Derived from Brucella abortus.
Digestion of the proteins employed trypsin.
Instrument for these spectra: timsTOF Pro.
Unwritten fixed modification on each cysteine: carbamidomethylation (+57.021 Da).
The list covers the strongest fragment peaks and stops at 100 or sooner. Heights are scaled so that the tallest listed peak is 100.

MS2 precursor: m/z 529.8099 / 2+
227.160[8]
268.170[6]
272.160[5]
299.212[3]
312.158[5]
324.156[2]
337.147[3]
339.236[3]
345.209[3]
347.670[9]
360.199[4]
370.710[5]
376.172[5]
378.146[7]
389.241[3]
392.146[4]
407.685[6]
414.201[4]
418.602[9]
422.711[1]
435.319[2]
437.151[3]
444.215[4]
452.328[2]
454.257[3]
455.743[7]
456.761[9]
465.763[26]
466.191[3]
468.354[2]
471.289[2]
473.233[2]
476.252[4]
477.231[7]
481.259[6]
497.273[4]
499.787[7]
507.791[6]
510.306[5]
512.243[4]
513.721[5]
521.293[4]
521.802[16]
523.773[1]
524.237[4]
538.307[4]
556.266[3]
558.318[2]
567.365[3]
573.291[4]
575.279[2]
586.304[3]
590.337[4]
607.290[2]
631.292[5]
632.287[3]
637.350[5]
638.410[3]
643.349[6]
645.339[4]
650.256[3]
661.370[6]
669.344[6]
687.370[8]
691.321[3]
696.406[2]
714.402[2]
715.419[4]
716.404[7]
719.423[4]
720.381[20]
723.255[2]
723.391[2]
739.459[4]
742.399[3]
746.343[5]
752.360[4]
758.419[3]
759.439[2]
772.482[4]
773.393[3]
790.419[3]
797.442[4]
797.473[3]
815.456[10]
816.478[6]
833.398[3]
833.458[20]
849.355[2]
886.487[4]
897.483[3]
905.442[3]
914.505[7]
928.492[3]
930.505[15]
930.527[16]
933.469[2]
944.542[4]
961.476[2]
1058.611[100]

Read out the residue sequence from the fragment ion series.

The neutral mass calculated from the precursor m/z 529.8099 and charge 2+ is 1057.605 Da.

Stepping through the y ions from the C-terminus, beginning from water plus a proton (19.018):
y? 345.209: +326.191 = a gap, left open
y? 476.252: +131.043 = M
y? 607.290: +131.038 = M
y? 720.381: +113.091 = L/I
y? 833.458: +113.077 = L/I
y? 930.505: +97.047 = P
End of the y ladder to MH+: 128.11 = K

From the N-terminus, the b series, with one proton (1.007) as its origin:
b? 339.236: +338.229 = a gap, left open
b? 452.328: +113.092 = L/I
b? 714.402: +262.074 = a mass that would fit D + M(+15.99), or M + M
b? 815.456: +101.054 = T
Interval from the last b ion to the full peptide (MH+ less H2O): 225.15 = a mass that would fit K + P

Putting the steps together: KPLLMMT{225.15}. This is not a full sequence. Read L as L or I.

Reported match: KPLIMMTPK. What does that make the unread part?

- PK: calculated 225.148, observed 225.15
Peptide mass: 1057.603 Da (calculated).

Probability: 0.99
Fragment ions:
b3: 339.236
y3: 345.209
internal IMM: 376.172
b4: 452.328
b8^2: 456.761
y8^2: 465.763
y4: 476.252
precursor-NH3^2: 521.293
internal PLIMM: 586.304
y5: 607.290
b6-H2O: 696.406
b6: 714.402
y6: 720.381
b7-H2O: 797.442
b7: 815.456
y7: 833.458
y8: 930.505
precursor: 1058.611